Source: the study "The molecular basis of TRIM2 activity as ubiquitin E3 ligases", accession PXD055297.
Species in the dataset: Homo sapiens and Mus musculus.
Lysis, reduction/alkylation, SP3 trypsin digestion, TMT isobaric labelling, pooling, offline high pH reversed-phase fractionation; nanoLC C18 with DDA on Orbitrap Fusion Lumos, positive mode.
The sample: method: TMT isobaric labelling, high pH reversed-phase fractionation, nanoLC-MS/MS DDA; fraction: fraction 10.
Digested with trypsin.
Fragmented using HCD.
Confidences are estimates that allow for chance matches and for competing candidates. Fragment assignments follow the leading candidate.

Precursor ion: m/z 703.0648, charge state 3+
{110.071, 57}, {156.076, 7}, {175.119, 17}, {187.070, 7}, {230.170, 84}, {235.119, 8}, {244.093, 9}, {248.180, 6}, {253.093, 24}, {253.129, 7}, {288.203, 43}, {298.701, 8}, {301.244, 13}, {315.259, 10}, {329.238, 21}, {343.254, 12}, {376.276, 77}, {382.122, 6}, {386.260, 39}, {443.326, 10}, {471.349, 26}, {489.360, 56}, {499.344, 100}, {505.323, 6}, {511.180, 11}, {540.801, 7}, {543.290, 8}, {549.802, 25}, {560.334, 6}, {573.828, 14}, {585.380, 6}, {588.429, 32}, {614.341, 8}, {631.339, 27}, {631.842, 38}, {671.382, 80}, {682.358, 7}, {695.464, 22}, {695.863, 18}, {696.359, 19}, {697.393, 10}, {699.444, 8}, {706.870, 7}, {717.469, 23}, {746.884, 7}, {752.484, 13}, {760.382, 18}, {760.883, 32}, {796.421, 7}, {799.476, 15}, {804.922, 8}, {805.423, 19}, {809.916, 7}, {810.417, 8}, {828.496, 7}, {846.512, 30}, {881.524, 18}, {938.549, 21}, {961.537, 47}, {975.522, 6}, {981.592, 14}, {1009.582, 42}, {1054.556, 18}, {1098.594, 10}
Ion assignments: 376.28 y1 +K[TMT6plex] | 489.36 y2 +L | 588.43 y3 +V | 717.47 y4 +E | 846.51 y5 +E | 961.54 y6 +D | 1098.59 y7 +H | 549.80 y7²⁺ | 706.87 y11²⁺ | 804.92 y13²⁺ +PV | 329.24 b1 +[TMT6plex]-V | 386.26 b2 +G | 499.34 b3 +I | 695.46 b5 +PV | 752.48 b6 +G | 881.52 b7 +E | 938.55 b8 +G | 1009.58 b9 +A | 573.83 b10²⁺ +H | 631.34 b11²⁺ +D | 695.86 b12²⁺ +E | 760.38 b13²⁺ +E | 809.92 b14²⁺ +V | 828.50 y5-H2O | 540.80 y7-H2O²⁺ | 301.24 a1 | 471.35 a3 | 981.59 a9 | 697.39 precursor-NH3³⁺ | 187.07 int(GE) | 244.09 int(GEG) | 253.09 int(HD) | 511.18 int(HDEE) | 110.07 H immonium | 230.17 intact tag | 631.84 b11²⁺ 13C | 696.36 b12²⁺ 13C | 760.88 b13²⁺ 13C | 810.42 b14²⁺ 13C
Leading candidate: [TMT6plex]-VGIPVGEGAHDEEVLK[TMT6plex]
Estimated probability: 0.99
Alternatives: nothing close
Modifications: a TMT 6/10/11-plex tag on the N-terminus and a TMT 6/10/11-plex tag on K16 | Chemical formula: C88[13C]8H157N21[15N]2O29 | Error: -0.0 ppm | Matched intensity: 75% | From protein: Lysine-specific demethylase 3B (Kdm3b, Q6ZPY7) | Location: 1574-1589 | Organism: Mus musculus | Termini: one end was not made by the enzyme | Order taken from the database: P4-V5